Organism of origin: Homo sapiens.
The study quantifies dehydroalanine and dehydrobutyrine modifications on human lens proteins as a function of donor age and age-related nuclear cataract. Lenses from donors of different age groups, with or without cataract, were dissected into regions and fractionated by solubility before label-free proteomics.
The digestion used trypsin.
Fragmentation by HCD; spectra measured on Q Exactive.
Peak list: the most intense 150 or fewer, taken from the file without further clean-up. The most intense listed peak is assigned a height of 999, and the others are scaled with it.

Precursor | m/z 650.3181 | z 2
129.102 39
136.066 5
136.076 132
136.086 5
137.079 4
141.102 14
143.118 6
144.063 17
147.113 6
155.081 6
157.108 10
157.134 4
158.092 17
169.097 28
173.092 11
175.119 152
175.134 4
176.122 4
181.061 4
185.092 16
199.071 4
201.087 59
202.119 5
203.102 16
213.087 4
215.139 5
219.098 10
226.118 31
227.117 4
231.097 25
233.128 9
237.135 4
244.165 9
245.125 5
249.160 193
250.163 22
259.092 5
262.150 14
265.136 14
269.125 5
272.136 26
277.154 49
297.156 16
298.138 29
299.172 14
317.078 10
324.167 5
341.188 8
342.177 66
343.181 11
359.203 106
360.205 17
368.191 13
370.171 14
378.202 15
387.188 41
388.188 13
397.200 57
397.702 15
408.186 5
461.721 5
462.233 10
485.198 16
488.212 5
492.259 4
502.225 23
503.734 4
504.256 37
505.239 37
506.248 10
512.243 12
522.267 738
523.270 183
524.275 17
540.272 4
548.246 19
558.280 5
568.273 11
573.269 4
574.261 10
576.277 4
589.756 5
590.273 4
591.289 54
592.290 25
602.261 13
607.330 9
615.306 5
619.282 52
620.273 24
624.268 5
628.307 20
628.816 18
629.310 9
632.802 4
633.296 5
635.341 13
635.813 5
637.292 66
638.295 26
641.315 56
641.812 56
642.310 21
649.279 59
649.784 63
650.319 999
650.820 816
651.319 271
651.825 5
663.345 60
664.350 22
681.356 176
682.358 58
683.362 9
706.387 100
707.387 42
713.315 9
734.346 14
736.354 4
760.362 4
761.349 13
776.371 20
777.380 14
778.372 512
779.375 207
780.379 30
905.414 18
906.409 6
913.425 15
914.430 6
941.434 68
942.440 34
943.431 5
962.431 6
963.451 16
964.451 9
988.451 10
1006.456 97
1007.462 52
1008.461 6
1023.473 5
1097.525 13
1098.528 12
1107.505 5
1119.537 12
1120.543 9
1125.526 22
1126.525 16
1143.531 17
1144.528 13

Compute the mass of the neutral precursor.
It is 1298.622 Da, since (m/z − 1.00728) × 2 gives that value.

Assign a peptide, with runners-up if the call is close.
YITERN(+0.98)YPSR
Confidence: confident

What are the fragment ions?
650.319: p^2, 650.820: p^2+i, 522.267: y4, 778.372: b6, 651.319: p^2+2i, 779.375: b6+i, 249.160: a2, 523.270: y4+i, 175.119: y1, 136.076: Imm-Y, 359.203: y3, 1006.456: y8-NH3, 941.434: b7, 342.177: y3-NH3, 637.292: y5, 663.345: b5, 397.200: y6^2, 641.315: p-H2O^2, 641.812: p-H2O^2+i, 619.282: y5-H2O, 1007.462: y8-NH3+i, 277.154: b2, 505.239: y4-NH3, 504.256: y4-H2O, 942.440: b7+i, 780.379: b6+2i, 272.136: internal-RN(+0.98), 638.295: y5+i, 231.097: internal-TE, 502.225: internal-TERN(+0.98), 664.350: b5+i, 250.163: a2+i, 1125.526: b9, 642.310: p-H2O^2+2i, 776.371: y6-NH3, 905.414: y7-NH3, 524.275: y4+2i, 158.092: y1-NH3, 360.205: y3+i, 185.092: internal-PS, 203.102: internal-TE-CO, 1126.525: b9+i, 397.702: y6^2+i, 378.202: b3, 262.150: y2, 777.380: y6-NH3+i, 1097.525: a9, 761.349: b6-NH3, 512.243: y8^2, 1119.537: y9-NH3, 1098.528: a9+i, 343.181: y3-NH3+i, 157.108: y1-H2O, 1120.543: y9-NH3+i, 1008.461: y8-NH3+2i, 245.125: y2-NH3, 215.139: internal-IT, 651.825: p^2+3i, 461.721: y7^2, 1107.505: b9-H2O, 176.122: y1+i, 760.362: b6-H2O, 503.734: y8-NH3^2, 137.079: Imm-Y+i, 213.087: internal-TE-H2O

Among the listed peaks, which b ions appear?
b2, b3, b5, b6, b7 and b9.

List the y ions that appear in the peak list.
y1, y2, y3, y4, y5, y6, y7 and y8.